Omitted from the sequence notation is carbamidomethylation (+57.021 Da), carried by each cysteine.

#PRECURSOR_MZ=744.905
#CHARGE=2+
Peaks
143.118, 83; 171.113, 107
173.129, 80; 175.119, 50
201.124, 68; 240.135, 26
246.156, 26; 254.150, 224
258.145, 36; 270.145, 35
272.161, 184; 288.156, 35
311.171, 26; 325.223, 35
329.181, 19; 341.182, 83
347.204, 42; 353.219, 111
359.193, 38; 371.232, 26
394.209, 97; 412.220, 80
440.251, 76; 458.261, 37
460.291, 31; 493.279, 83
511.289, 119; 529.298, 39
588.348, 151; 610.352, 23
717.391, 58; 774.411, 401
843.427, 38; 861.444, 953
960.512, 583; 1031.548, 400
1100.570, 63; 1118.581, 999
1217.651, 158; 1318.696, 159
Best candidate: AVTVSAVSGEGALTAR
Confidence: 0.99
PTMs: none | Molecular formula: C62H109N19O23 | Bond coverage: 13 of 15 | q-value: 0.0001 | From protein: type I protein arginine methyltransferase (LOC113494393, A0A7E5VJN9) | Position in protein: 7-22 | Organism: Trichoplusia ni | Precursor neutral mass: 1487.795 Da
Ions assigned: a2 143.118; b2 171.113; int. VT-CO 173.129; y1 175.119; int. VT 201.124; int. VSA-H2O 240.135; y2 246.156; b3-H2O 254.150; int. VSA 258.145; int. TVS-H2O 270.145; b3 272.161; int. TVS 288.156; y3 347.204; b4-H2O 353.219; int. TVSA 359.193; b4 371.232; b5-H2O 440.251; b5 458.261; y4 460.291; b6-H2O 511.289; b6 529.298; y6 588.348; b7-H2O 610.352; y7 717.391; y8 774.411; y9-H2O 843.427; y9 861.444; y10 960.512; y11 1031.548; y12-H2O 1100.570; y12 1118.581; y13 1217.651; y14 1318.696

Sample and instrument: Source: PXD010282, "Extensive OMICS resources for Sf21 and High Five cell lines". The study covers Spodoptera frugiperda and Trichoplusia ni. Recorded for this sample: strain: High Five; material: cells; extract: tryptic peptides, high pH reversed-phase prefractionated; method: MaxQuant Andromeda peak list, HCD FTMS. The peptides result from digestion with trypsin. Peaks come from MaxQuant's processed lists, in which most multiply charged fragments are given as 1+.